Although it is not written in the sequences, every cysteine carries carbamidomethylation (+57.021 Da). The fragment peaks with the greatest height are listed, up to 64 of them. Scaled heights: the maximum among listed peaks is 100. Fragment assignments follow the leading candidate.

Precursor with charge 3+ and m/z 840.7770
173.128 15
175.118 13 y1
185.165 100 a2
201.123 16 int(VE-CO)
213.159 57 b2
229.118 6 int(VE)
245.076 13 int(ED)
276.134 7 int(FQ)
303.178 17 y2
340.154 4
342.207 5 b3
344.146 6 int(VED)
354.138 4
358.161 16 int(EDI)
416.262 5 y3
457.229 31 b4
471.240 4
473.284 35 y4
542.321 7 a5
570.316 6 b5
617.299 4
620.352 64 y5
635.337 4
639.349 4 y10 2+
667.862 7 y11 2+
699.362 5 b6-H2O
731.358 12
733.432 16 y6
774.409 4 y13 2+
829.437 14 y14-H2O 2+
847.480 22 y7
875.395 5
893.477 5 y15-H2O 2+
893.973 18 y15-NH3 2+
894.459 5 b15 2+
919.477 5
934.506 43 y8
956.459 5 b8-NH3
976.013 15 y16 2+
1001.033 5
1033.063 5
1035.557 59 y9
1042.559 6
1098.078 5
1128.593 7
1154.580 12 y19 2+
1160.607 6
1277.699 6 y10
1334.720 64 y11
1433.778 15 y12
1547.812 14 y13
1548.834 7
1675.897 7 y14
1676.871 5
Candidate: LVEDIFQQNVGK[GG]TSNIFGLQR
Assignment confidence: near certain
PTMs: a diglycine remnant of ubiquitin on K12; Formula: C111H178N32O35

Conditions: The sample was taken from Mus musculus. Digestion was done with trypsin. Mass spectrometer: Q Exactive. Fragmentation method: HCD.